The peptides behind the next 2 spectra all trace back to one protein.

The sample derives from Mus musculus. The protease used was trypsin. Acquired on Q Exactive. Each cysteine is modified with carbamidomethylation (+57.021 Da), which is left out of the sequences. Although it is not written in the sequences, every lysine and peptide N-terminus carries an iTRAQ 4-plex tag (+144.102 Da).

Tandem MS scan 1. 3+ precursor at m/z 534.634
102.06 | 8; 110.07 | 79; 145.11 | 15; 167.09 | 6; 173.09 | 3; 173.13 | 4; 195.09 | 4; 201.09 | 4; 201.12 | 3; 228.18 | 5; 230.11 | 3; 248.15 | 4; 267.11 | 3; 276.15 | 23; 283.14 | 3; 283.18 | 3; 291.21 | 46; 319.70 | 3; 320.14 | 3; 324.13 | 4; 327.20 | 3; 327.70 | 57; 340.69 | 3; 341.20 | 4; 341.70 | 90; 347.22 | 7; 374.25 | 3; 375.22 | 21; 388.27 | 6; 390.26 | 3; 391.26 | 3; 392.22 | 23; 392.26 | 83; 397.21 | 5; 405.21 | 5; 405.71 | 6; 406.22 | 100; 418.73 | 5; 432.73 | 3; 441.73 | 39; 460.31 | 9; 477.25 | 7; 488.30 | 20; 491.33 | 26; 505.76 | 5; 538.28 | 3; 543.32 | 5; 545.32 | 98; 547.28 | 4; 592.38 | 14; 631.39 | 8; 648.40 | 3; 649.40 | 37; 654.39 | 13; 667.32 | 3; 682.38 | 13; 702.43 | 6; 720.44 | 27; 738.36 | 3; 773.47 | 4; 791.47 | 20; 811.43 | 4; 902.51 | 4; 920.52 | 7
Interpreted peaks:
291.21 y1 +K
392.26 y2 +T
491.33 y3 +V
592.38 y4 +T
649.40 y5 +G
720.44 y6 +A
791.47 y7 +A
920.52 y8 +E
276.15 b1 +M
375.22 b2 +V
488.30 b3 +L
545.32 b4 +G
682.38 b5 +H
341.70 b5++
811.43 b6 +E
406.22 b6++
441.73 b7++ +A
477.25 b8++ +A
505.76 b9++ +G
374.25 y2-H2O
631.39 y5-H2O
702.43 y6-H2O
773.47 y7-H2O
902.51 y8-H2O
397.21 b6-H2O++
432.73 b7-H2O++
547.28 b10-H2O++
248.15 a1
347.22 a2
460.31 a3
654.39 a5
167.09 int(GH-CO)
173.09 int(EA-CO)
173.13 int(TV-CO)
195.09 int(GH)
201.09 int(EA)
201.12 int(TV)
230.11 int(AGT)
267.11 int(HE)
324.13 int(GHE)
102.06 immonium E
110.07 immonium H
145.11 whole tag
Call: MVLGHEAAGTVTK [very high, 99%]

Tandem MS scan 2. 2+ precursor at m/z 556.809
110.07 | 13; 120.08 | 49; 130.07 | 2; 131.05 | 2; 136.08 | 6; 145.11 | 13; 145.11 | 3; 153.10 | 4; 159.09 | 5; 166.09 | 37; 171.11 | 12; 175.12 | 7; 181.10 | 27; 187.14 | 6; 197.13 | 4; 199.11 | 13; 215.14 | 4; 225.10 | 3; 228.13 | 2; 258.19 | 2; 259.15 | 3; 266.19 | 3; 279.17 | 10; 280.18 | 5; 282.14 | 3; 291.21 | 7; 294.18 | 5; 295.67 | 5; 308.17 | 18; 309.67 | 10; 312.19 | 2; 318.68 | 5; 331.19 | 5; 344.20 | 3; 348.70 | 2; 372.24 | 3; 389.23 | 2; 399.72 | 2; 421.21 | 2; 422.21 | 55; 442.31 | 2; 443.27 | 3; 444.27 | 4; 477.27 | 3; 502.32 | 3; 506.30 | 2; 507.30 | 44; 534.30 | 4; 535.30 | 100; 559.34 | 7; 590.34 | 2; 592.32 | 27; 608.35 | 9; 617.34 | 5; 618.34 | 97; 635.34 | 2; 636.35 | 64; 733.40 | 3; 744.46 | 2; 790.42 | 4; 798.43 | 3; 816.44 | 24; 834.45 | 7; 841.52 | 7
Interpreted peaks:
166.09 y1 +F
279.17 y2 +I
477.27 y4 +PT
308.17 b1 +Y
422.21 b2 +N
535.30 b3 +L
636.35 b4 +T
733.40 b5 +P
834.45 b6 +T
618.34 b4-H2O
816.44 b6-H2O
280.18 a1
507.30 a3
608.35 a4
171.11 int(TP-CO)
181.10 int(TP-H2O)
187.14 int(LT-CO)
197.13 int(LT-H2O)
199.11 int(TP)
215.14 int(LT)
228.13 int(NL)
294.18 int(LTP-H2O)
312.19 int(LTP)
120.08 immonium F
136.08 immonium Y
145.11 whole tag
Call: YNLTPTIF [very high, 99%]

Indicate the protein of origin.
Sorbitol dehydrogenase (Sord, Q64442).

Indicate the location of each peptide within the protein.
MVLGHEAAGTVTK (66-78), YNLTPTIF (111-118).

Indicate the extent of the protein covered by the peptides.
21 of 357 residues (6%).